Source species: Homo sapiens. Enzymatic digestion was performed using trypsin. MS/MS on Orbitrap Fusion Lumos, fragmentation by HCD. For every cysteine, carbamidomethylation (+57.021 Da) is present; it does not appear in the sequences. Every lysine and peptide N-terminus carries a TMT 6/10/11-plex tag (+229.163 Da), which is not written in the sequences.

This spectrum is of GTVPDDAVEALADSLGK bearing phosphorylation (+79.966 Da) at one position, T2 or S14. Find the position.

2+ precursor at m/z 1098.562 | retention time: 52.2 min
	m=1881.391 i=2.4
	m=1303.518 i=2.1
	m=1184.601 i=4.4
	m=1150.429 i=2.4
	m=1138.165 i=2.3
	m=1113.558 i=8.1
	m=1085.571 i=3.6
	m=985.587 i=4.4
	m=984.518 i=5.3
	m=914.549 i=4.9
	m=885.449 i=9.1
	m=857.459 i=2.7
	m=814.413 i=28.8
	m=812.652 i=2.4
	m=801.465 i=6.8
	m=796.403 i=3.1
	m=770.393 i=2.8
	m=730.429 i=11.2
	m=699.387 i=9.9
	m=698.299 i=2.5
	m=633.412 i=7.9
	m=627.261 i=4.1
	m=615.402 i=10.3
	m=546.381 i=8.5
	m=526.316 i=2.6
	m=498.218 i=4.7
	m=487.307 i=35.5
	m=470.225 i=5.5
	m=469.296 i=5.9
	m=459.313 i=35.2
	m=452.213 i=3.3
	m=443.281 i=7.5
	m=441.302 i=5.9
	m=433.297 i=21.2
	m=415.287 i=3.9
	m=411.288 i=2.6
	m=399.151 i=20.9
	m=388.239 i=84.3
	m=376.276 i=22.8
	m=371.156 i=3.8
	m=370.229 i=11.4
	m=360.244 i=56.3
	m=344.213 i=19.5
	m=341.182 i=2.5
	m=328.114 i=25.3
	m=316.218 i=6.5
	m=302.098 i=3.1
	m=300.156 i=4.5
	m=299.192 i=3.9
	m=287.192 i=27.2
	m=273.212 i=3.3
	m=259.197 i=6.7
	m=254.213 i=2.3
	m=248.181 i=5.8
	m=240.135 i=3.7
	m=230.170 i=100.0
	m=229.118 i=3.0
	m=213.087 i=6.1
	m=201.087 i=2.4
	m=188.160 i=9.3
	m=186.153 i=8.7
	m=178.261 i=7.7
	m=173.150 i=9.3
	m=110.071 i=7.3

It sits on S14: GTVPDDAVEALADS(ph)LGK. Agreement with b2+ at 388.239, b3+ at 487.307 and b6+ at 814.413 is found for S14 but not for T2.

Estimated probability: 99%
Fragment matches: EA internal (201.087), PD internal (213.087), VE internal (229.118), intact tag (230.170), a1+ (259.197), b1+ (287.192), AVE internal (300.156), DDA internal (302.098), PDD internal (328.114), a2+ (360.244), b2-H2O+ (370.229), y1+ (376.276), b2+ (388.239), PDDA internal (399.151), y2-H2O+ (415.287), y2+ (433.297), a3+ (459.313), b3-H2O+ (469.296), b3+ (487.307), PDDAV internal (498.218), y3+ (546.381), y4-H3PO4+ (615.402), PDDAVE internal (627.261), b5+ (699.387), y5-H3PO4+ (730.429), b6-H2O+ (796.403), y6-H3PO4+ (801.465), b6+ (814.413), a7+ (857.459), b7+ (885.449), y7-H3PO4+ (914.549), b8+ (984.518), y8-H3PO4+ (985.587), a9+ (1085.571), b9+ (1113.558), b10+ (1184.601)